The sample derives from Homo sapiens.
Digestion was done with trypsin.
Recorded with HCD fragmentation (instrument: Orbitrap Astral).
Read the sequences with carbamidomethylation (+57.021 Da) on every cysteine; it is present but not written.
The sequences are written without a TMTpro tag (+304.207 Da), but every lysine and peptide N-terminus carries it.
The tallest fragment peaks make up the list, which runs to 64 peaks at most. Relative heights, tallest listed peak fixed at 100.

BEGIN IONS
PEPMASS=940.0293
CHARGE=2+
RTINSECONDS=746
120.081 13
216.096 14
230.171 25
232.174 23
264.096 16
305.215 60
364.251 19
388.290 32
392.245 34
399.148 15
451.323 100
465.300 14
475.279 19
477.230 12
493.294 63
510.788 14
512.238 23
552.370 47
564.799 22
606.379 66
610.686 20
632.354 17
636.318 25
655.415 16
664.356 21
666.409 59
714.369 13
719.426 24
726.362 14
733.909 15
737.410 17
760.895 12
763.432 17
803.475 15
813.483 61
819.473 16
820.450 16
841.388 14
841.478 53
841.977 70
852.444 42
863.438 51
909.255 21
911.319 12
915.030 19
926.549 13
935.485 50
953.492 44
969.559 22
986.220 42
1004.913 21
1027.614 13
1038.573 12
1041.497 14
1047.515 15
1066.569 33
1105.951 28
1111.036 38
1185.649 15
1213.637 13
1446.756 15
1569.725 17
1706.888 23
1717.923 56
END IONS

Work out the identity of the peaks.
120.081: Imm-F
216.096: internal NT
305.215: whole tag
364.251: a1
392.245: b1
451.323: y1
465.300: a2
475.279: b2-H2O
477.230: internal DTLF
493.294: b2
552.370: y2
606.379: b3
666.409: y3
737.410: b4
813.483: y4
852.444: b5
926.549: y5
935.485: b6-H2O
953.492: b6
1027.614: y6
1066.569: b7
1185.649: a8
1213.637: b8

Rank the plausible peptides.
STLMDTLFNTK
Certainty: confident

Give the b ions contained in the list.
b1, b2, b3, b4, b5, b6, b7 and b8.